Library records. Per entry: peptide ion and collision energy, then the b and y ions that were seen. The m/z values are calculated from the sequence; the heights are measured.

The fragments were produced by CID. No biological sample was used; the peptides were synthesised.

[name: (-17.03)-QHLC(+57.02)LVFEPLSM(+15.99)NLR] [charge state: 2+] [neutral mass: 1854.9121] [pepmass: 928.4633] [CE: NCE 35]
ProductMz  Relative %  Ion
362.182  9  b3
402.246  2  y3
522.213  24  b4
549.281  2  y4
635.297  46  b5
636.313  20  y5
734.365  66  b6
749.397  2  y6
804.418  2  y13^2+
846.450  100  y7
881.434  27  b7
975.493  47  y8
1010.476  56  b8
1107.529  1  b9
1122.561  91  y9
1220.613  5  b10
1221.630  37  y10
1334.714  10  y11
1494.744  6  y12
1607.828  1  y13
1681.808  2  b14

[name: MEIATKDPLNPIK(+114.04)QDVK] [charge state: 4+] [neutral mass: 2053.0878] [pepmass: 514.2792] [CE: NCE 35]
ProductMz  Relative %  Ion
181.108  1  y3^2+
244.473  3  y5^3+
245.137  7  y4^2+
246.181  27  y2
261.090  30  b2
314.519  2  y7^3+
337.681  3  b6^2+
361.208  3  y3
366.206  7  y5^2+
374.174  7  b3
390.228  1  y9^3+
395.194  13  b7^2+
422.748  4  y6^2+
443.721  5  b8^2+
445.212  4  b4
460.921  7  y11^3+
471.274  63  y7^2+
489.267  17  y4
500.263  18  b9^2+
503.619  5  y12^3+
528.296  10  y8^2+
537.302  5  y13^3+
546.259  6  b5
557.284  42  b10^2+
560.981  31  y14^3+
565.303  4  b14^3+
584.838  5  y9^2+
598.676  100  y15^3+
603.645  63  b15^3+
605.810  14  b11^2+
633.364  13  y10^2+
636.668  22  b16^3+
641.690  46  y16^3+
662.352  4  b12^2+
674.354  4  b6
690.878  7  y11^2+
731.405  46  y5
754.925  2  y12^2+
783.421  3  b13^2+
789.381  3  b7
805.449  6  y13^2+
840.968  8  y14^2+
844.489  2  y6
897.510  1  y15^2+
941.541  6  y7
999.518  1  b9
1113.561  2  b10

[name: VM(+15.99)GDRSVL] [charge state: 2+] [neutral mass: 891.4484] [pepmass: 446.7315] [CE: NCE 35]
ProductMz  Relative %  Ion
132.102  11  y1
231.170  2  y2
318.202  2  y3
331.650  1  b6^2+
381.184  43  b7^2+
419.159  1  b4
575.261  5  b5
646.352  2  y6
662.293  10  b6
761.361  100  b7

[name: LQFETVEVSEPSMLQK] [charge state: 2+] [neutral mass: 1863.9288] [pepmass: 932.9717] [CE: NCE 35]
ProductMz  Relative %  Ion
388.255  6  y3
389.218  3  b3
518.261  4  b4
519.296  4  y4
606.328  4  y5
619.309  3  b5
674.345  1  y12^2+
703.381  100  y6
718.377  13  b6
812.400  9  y14^2+
832.423  40  y7
847.420  10  b7
876.430  2  y15^2+
919.455  86  y8
946.488  13  b8
1018.524  35  y9
1033.520  12  b9
1147.566  58  y10
1162.563  20  b10
1246.635  12  y11
1346.647  1  b12
1347.682  13  y12
1476.725  5  y13
1477.688  8  b13
1590.772  3  b14
1623.793  8  y14
1718.831  4  b15

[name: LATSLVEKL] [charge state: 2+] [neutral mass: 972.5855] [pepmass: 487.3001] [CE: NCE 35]
ProductMz  Relative %  Ion
185.128  28  b2
260.197  25  y2
286.176  11  b3
373.208  4  b4
389.239  21  y3
395.239  15  y7^2+
421.753  46  b8^2+
430.758  3  y8^2+
585.361  17  b6
601.392  14  y5
688.424  21  y6
714.403  28  b7
789.472  100  y7
842.498  44  b8
860.509  10  y8

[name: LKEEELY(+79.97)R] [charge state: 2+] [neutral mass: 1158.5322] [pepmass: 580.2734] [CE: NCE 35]
ProductMz  Relative %  Ion
175.119  1  y1
242.186  36  b2
371.229  31  b3
371.703  3  b6^2+
418.149  25  y2
500.271  14  b4
523.731  81  y7^2+
531.233  54  y3
629.314  12  b5
660.275  11  y4
742.398  11  b6
789.318  35  y5
918.360  100  y6
985.428  6  b7

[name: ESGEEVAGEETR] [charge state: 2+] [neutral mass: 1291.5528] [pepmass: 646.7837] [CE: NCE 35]
ProductMz  Relative %  Ion
274.103  2  b3
276.167  11  y2
403.146  4  b4
405.209  16  y3
532.189  8  b5
534.252  18  y4
582.262  6  y11^2+
591.273  94  y5
631.257  32  b6
662.310  100  y6
702.294  18  b7
761.379  27  y7
888.358  6  b9
890.421  29  y8
1017.401  7  b10
1019.464  2  y9
1076.485  5  y10

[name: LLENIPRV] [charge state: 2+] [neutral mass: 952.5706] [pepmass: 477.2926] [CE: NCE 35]
ProductMz  Relative %  Ion
227.175  9  b2
242.666  6  y4^2+
274.187  4  y2
299.687  2  y5^2+
356.218  2  b3
364.208  24  y6^2+
371.240  100  y3
418.753  22  b7^2+
420.751  8  y7^2+
470.261  24  b4
484.324  73  y4
583.345  66  b5
680.398  2  b6
727.410  41  y6
836.499  8  b7

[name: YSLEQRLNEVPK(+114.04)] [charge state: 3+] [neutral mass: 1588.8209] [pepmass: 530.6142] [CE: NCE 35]
ProductMz  Relative %  Ion
251.103  10  b2
261.156  9  y1
358.208  100  y2
389.198  1  b6^2+
445.740  1  b7^2+
457.277  6  y3
485.277  4  y7^2+
493.229  71  b4
502.762  6  b8^2+
549.307  3  y8^2+
567.283  27  b9^2+
586.320  2  y4
613.828  20  y9^2+
616.817  49  b10^2+
621.288  1  b5
665.344  6  b11^2+
670.370  24  y10^2+
700.362  2  y5
713.886  14  y11^2+
777.389  1  b6
890.473  1  b7
1133.559  1  b9
1232.627  1  b10

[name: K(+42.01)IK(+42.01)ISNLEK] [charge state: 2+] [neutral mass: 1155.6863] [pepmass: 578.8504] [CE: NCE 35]
ProductMz  Relative %  Ion
276.155  4  y2
284.197  16  b2
389.239  4  y3
437.256  3  y7^2+
441.276  1  b7^2+
454.302  43  b3
493.798  2  y8^2+
503.282  8  y4
567.386  17  b4
590.314  43  y5
654.419  3  b5
703.398  50  y6
768.461  3  b6
873.504  100  y7
881.545  6  b7
986.588  6  y8
1010.588  5  b8